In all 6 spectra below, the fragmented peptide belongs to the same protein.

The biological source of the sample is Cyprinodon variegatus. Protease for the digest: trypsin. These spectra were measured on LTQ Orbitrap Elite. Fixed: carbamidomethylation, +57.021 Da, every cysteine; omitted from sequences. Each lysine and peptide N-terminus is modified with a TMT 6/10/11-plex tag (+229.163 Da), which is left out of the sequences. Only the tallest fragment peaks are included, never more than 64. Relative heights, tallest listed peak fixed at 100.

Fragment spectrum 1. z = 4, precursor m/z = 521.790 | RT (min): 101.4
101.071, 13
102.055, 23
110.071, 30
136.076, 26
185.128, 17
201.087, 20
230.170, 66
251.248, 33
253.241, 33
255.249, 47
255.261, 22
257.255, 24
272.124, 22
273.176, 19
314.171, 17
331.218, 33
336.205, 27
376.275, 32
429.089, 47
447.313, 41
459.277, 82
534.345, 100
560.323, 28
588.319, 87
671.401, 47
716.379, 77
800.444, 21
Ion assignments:
m/z 534.345: y3
m/z 588.319: b3
m/z 459.277: b2
m/z 716.379: b4
m/z 230.170: intact tag
m/z 671.401: y4
m/z 447.313: y2
m/z 331.218: b1
m/z 376.275: y1
m/z 110.071: Imm-H
m/z 560.323: a3
m/z 336.205: y4++
m/z 102.055: Imm-E
m/z 272.124: internal AAE
m/z 800.444: y5
m/z 201.087: internal AE
m/z 185.128: internal LA
m/z 314.171: internal AEL
m/z 101.071: Imm-Q
Top hit: TQEQLAAELAEHSAK
P(correct): 99%

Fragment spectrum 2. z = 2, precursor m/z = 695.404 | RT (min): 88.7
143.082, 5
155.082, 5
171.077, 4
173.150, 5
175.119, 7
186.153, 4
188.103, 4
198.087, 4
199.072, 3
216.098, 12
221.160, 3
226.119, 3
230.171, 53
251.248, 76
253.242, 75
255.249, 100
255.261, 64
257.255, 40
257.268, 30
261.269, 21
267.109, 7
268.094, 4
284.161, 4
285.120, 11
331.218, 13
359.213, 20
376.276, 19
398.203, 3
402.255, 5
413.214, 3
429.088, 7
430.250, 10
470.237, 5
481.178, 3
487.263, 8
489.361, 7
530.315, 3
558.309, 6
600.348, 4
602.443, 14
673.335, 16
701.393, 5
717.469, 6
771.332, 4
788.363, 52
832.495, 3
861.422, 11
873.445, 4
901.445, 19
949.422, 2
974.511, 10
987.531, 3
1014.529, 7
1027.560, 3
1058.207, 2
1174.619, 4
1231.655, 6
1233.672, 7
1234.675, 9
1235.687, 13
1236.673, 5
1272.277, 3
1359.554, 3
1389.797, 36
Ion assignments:
m/z 230.171: intact tag
m/z 788.363: b5
m/z 1389.797: p
m/z 359.213: b1
m/z 376.276: y1
m/z 901.445: b6
m/z 673.335: b4
m/z 602.443: y3
m/z 331.218: a1
m/z 430.250: b2
m/z 1014.529: b7
m/z 489.361: y2
m/z 717.469: y4
m/z 558.309: b3
m/z 402.255: a2
m/z 873.445: a6
m/z 771.332: b5-NH3
m/z 530.315: a3
m/z 832.495: y5
Top hit: EAQDDLIK
P(correct): 99%

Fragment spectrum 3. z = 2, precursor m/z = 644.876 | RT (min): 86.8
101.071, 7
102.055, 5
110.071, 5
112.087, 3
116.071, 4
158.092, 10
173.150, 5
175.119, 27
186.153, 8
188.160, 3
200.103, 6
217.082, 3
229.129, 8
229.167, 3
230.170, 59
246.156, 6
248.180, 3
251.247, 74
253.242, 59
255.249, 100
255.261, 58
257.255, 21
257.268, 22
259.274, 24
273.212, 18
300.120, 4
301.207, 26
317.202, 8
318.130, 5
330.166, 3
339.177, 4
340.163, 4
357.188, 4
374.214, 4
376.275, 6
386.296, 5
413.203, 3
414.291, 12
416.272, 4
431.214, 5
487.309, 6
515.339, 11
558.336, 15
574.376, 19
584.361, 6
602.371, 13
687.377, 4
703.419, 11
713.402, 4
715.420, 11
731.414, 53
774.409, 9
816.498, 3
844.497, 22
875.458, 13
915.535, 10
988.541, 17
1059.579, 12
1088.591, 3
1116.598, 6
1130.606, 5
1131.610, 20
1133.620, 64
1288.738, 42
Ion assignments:
m/z 230.170: intact tag
m/z 731.414: b5
m/z 1288.738: p
m/z 175.119: y1
m/z 301.207: b1
m/z 844.497: b6
m/z 574.376: a4
m/z 273.212: a1
m/z 988.541: y9
m/z 558.336: y5
m/z 875.458: y8
m/z 602.371: b4
m/z 414.291: b2
m/z 703.419: a5
m/z 515.339: b3
m/z 158.092: y1-NH3
m/z 915.535: b7
m/z 774.409: y7
m/z 229.129: y2-NH3
m/z 101.071: Imm-Q
m/z 584.361: b4-H2O
m/z 246.156: y2
m/z 386.296: a2
m/z 102.055: Imm-E
m/z 431.214: internal LTSE
m/z 318.130: internal TSE
m/z 300.120: internal TSE-H2O
m/z 713.402: b5-H2O
m/z 687.377: y6
m/z 357.188: y3-NH3
m/z 374.214: y3
m/z 112.087: Imm-R-NH3
m/z 330.166: internal SEL
m/z 816.498: a6
Top hit: ALTSELAQAR
P(correct): 99%

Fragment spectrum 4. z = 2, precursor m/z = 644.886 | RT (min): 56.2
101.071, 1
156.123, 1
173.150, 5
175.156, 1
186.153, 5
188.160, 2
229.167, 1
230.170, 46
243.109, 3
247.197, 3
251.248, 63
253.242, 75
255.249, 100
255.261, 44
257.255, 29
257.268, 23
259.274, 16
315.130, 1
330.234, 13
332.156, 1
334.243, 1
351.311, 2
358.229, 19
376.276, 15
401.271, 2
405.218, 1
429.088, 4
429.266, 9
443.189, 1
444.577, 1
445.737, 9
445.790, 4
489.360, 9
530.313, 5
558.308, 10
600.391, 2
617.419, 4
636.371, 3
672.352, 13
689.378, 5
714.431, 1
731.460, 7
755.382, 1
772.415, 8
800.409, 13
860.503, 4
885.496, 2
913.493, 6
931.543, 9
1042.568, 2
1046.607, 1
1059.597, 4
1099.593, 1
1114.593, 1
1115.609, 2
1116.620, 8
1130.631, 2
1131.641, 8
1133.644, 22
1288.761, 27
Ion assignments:
m/z 230.170: intact tag
m/z 1288.761: p
m/z 358.229: b1
m/z 376.276: y1
m/z 800.409: b5
m/z 672.352: b4
m/z 330.234: a1
m/z 558.308: b3
m/z 931.543: y6
m/z 489.360: y2
m/z 429.266: b2
m/z 772.415: a5
m/z 731.460: y4
m/z 913.493: b6
m/z 530.313: a3
m/z 860.503: y5
m/z 617.419: y3
m/z 636.371: p-NH3++
m/z 401.271: a2
m/z 600.391: y3-NH3
m/z 885.496: a6
m/z 443.189: internal AENQ
m/z 101.071: Imm-Q
m/z 315.130: internal AEN
m/z 714.431: y4-NH3
Top hit: QAENQLK
P(correct): 99%

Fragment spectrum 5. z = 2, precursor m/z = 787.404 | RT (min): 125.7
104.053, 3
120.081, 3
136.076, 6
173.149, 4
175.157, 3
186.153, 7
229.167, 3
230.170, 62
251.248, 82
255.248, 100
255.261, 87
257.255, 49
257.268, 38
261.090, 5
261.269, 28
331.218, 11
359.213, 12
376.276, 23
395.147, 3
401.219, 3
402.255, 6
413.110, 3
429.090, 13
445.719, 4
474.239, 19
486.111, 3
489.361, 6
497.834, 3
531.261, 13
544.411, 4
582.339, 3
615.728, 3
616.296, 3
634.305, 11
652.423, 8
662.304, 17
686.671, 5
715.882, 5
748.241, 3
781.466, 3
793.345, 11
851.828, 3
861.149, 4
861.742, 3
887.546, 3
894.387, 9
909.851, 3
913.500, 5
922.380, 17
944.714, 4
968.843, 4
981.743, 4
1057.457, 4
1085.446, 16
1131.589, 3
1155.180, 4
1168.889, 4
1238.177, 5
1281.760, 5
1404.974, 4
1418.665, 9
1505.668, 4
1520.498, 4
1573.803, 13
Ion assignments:
m/z 230.170: intact tag
m/z 376.276: y1
m/z 474.239: b2
m/z 922.380: b6
m/z 662.304: b4
m/z 1085.446: b7
m/z 531.261: b3
m/z 1573.803: p
m/z 359.213: b1
m/z 634.305: a4
m/z 793.345: b5
m/z 331.218: a1
m/z 894.387: a6
m/z 652.423: y3
m/z 489.361: y2
m/z 136.076: Imm-Y
m/z 1057.457: a7
m/z 104.053: Imm-M
m/z 781.466: y4
Top hit: EDGMMEYLK
P(correct): 99%

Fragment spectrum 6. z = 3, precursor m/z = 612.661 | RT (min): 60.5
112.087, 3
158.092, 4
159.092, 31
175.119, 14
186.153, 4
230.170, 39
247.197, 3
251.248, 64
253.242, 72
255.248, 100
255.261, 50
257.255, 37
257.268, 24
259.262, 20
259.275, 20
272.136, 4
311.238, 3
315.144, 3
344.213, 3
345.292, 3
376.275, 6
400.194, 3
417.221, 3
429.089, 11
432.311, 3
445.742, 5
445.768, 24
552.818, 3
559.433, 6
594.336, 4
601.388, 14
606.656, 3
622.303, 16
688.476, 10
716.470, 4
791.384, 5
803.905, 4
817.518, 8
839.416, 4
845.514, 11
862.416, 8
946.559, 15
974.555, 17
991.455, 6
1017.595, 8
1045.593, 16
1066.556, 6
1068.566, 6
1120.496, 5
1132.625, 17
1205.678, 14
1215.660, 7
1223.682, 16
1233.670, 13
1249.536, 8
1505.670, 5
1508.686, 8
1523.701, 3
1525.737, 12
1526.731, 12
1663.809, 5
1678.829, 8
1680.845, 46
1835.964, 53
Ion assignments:
m/z 1835.964: p
m/z 230.170: intact tag
m/z 159.092: Imm-W
m/z 974.555: b4
m/z 1132.625: b6
m/z 1045.593: b5
m/z 946.559: a4
m/z 175.119: y1
m/z 1205.678: a7
m/z 1233.670: b7
m/z 845.514: b3
m/z 688.476: a2
m/z 817.518: a3
m/z 1249.536: y10
m/z 1017.595: a5
m/z 862.416: y7
m/z 1215.660: b7-H2O
m/z 559.433: a1
m/z 991.455: y8
m/z 791.384: y6
m/z 1120.496: y9
m/z 716.470: b2
m/z 158.092: y1-NH3
m/z 272.136: y2-NH3
m/z 417.221: y3
m/z 112.087: Imm-R-NH3
m/z 400.194: y3-NH3
m/z 606.656: p-H2O+++
Top hit: KEEEASTWQNR
P(correct): 99%

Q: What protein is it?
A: Ezrin b (A0A3Q2DNY9).

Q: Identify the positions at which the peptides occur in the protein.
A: EDGMMEYLK (185-193), QAENQLK (406-412), TQEQLAAELAEHSAK (413-427), KEEEASTWQNR (438-448), EAQDDLIK (451-458), ALTSELAQAR (529-538).

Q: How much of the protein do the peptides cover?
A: Sequence coverage: 60/582 residues, 10%.